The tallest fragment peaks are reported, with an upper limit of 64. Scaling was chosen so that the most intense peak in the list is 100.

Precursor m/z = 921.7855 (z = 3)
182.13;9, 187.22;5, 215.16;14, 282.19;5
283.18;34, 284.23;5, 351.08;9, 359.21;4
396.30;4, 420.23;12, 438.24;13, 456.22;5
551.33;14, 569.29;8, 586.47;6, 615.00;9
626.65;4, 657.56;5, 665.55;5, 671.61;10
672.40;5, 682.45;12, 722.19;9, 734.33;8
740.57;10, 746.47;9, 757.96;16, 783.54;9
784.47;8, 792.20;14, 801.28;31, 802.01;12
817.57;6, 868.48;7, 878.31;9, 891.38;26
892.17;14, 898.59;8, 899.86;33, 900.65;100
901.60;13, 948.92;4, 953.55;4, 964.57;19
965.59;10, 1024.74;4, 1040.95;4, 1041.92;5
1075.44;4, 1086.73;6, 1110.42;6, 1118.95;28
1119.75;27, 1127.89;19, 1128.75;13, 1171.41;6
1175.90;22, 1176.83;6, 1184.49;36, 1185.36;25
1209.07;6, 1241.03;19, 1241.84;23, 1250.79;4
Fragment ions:
182.13 y1+
283.18 y2+
396.30 y3+
964.57 y9+
359.21 b3+
817.57 b8+
551.33 b10++
722.19 b14++
757.96 b15++
801.28 b16++
900.65 b18++
948.92 b19++
1040.95 b21++
1127.89 b23++
1184.49 b24++
1241.03 b25++
891.38 b18-H2O++
1118.95 b23-H2O++
965.59 y9+ iso1
Putative peptide: RSN(+0.98)SSGNLHM(+15.99)AGLTASPTPPSSSIITY (moderate); or RSNSSGN(+0.98)LHM(+15.99)AGLTASPTPPSSSIITY (very low)
Protein match: Serine/threonine-protein kinase tousled-like 1 (TLK1, Q9UKI8); Protein positions: 740-766; Neutral mass: 2762.335 Da

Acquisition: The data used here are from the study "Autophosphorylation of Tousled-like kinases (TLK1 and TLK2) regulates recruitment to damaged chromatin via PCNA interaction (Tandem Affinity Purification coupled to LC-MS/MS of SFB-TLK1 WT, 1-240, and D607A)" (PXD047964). Biological source: Homo sapiens. Sample details: strain: HEK293T; material: cells; treatment: tandem affinity purification with SFB-TLK1 bait; extract: streptavidin and S-protein affinity purified complexes. Digestion protease: trypsin. The experiment used Orbitrap Fusion Lumos as its mass spectrometer. Fragment m/z values are accurate only to about 0.5.